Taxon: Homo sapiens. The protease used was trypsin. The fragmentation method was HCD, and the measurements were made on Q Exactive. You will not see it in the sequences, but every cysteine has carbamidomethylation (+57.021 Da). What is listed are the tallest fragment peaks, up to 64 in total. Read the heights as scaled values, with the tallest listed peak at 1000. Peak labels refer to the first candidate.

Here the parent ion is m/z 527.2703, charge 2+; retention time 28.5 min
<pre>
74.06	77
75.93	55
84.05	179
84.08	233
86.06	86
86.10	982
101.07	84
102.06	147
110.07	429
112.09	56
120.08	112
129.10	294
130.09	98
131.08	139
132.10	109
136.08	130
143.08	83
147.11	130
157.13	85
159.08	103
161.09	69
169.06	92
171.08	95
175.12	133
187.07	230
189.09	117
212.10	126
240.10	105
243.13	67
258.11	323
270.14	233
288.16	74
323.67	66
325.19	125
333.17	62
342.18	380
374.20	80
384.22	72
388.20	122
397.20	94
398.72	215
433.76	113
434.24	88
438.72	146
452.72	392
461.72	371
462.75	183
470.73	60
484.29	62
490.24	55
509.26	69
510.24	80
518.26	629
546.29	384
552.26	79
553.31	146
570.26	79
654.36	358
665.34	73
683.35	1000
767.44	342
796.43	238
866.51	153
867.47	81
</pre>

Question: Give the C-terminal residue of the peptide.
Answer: It is leucine or isoleucine (L/I).

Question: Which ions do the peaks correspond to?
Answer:
132.10 y1 +L
546.29 y4 +REE
683.35 y5 +H
342.18 y5++
796.43 y6 +I
398.72 y6++
867.47 y7 +A
434.24 y7++
462.75 y8++ +G
187.07 b2 +EG
258.11 b3 +A
397.20 b7++
461.72 b8++ +E
243.13 y2-H2O
665.34 y5-H2O
333.17 y5-H2O++
169.06 b2-H2O
240.10 b3-H2O
490.24 b5-H2O
323.67 b6-H2O++
388.20 b7-H2O++
452.72 b8-H2O++
102.06 a1
159.08 a2
518.26 precursor-H2O++
552.26 int HREE
84.05 E-H2O immonium
86.10 L/I immonium
110.07 H immonium
112.09 R-NH3 immonium

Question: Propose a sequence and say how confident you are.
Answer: EGAIHREEL (99%)

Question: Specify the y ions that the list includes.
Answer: y1, y4, y5, y6, y7 and y8.

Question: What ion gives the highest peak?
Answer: You are looking at y5 at m/z 683.35, which corresponds to the last 5 residues (HREEL), charge 1+.

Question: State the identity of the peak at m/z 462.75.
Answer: For m/z 462.75, the assignment is y8++: the last 8 residues (GAIHREEL), charge 2+.